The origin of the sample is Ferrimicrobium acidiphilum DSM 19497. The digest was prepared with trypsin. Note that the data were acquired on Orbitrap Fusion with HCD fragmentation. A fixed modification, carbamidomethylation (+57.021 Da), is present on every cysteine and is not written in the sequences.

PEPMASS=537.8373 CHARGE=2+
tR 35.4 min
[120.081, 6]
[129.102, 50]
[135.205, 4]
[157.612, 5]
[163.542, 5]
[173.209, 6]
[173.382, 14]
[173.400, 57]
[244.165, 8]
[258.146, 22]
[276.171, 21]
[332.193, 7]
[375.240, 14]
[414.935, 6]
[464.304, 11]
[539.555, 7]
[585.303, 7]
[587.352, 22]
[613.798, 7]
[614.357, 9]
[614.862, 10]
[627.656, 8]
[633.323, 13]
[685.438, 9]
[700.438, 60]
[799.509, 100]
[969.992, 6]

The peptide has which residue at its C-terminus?
Arginine, R.

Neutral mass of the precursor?
Take the m/z, subtract 1.00728, multiply what remains by 2, and you get 1073.660 Da.

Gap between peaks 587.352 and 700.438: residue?
A difference of 113.086 is observed; it matches leucine or isoleucine (L/I), residue mass 113.084.

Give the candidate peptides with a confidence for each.
FKVLELVAR 0.99

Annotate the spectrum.
Imm-F	120.08
b_2	276.17
b_3	375.24
y_8^2+	464.30
y_5	587.35
y_6	700.44
y_7	799.51

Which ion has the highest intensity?
m/z 799.509 is assigned as y_7, that is, the last 7 residues (VLELVAR), charge 1+.